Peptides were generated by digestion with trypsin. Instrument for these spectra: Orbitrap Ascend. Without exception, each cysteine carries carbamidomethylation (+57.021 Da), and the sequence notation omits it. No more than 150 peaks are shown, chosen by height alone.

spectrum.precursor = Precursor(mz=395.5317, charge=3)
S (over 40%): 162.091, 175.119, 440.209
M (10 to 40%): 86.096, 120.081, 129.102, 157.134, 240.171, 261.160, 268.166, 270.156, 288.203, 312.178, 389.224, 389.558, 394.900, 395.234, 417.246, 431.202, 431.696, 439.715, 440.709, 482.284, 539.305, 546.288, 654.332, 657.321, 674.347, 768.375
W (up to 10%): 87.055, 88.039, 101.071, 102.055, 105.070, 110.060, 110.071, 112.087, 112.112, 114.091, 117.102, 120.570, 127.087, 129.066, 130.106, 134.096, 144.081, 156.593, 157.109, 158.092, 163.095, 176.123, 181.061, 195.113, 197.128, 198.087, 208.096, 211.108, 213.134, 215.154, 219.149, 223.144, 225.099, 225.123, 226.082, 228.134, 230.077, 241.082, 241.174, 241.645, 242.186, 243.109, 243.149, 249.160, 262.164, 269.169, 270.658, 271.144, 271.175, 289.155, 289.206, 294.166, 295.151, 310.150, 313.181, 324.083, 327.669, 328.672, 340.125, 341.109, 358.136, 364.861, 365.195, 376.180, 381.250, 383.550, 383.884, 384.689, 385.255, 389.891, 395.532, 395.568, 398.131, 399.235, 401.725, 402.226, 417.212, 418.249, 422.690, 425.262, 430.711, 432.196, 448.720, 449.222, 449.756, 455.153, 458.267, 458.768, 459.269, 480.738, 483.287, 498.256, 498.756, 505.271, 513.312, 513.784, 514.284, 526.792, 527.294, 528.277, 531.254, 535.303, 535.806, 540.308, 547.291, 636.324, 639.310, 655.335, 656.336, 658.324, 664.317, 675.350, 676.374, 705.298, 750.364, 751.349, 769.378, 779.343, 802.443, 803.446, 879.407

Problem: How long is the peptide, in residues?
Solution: It has 10 residues.

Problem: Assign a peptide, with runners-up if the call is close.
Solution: [Acetyl]-FVQNDGGLHR (prob. 90%)

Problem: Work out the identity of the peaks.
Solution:
m/z 175.119: y1
m/z 312.178: y2
m/z 156.593: y2++
m/z 425.262: y3
m/z 213.134: y3++
m/z 482.284: y4
m/z 241.645: y4++
m/z 539.305: y5
m/z 270.156: y5++
m/z 654.332: y6
m/z 327.669: y6++
m/z 768.375: y7
m/z 384.689: y7++
m/z 448.720: y8++
m/z 498.256: y9++
m/z 289.155: b2
m/z 417.212: b3
m/z 531.254: b4
m/z 157.109: y1-H2O
m/z 158.092: y1-NH3
m/z 294.166: y2-H2O
m/z 295.151: y2-NH3
m/z 636.324: y6-H2O
m/z 750.364: y7-H2O
m/z 751.349: y7-NH3
m/z 376.180: y7-NH3++
m/z 879.407: y8-NH3
m/z 439.715: y8-H2O++
m/z 440.209: y8-NH3++
m/z 271.144: b2-H2O
m/z 162.091: a1
m/z 261.160: a2
m/z 395.532: prec+++
m/z 228.134: int. VQ
m/z 230.077: int. ND
m/z 243.109: int. QN
m/z 358.136: int. QND
m/z 365.195: int. GGLH
m/z 86.096: imm. L/I
m/z 87.055: imm. N
m/z 88.039: imm. D
m/z 101.071: imm. Q
m/z 110.071: imm. H
m/z 112.087: imm. R-NH3
m/z 120.081: imm. F
m/z 163.095: a1 isotope
m/z 176.123: y1 isotope
m/z 262.164: a2 isotope
m/z 270.658: y5++ isotope
m/z 313.181: y2 isotope
m/z 440.709: y8-NH3++ isotope
m/z 449.222: y8++ isotope
m/z 483.287: y4 isotope
m/z 498.756: y9++ isotope
m/z 540.308: y5 isotope
m/z 655.335: y6 isotope
m/z 656.336: y6 2nd isotope
m/z 769.378: y7 isotope

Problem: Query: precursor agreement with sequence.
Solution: Theory gives m/z 395.5317; the error is then -0.1 ppm.

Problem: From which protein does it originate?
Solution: Condensin complex subunit 1 (dpy-28, Q9U2M1), residues 1345 to 1354.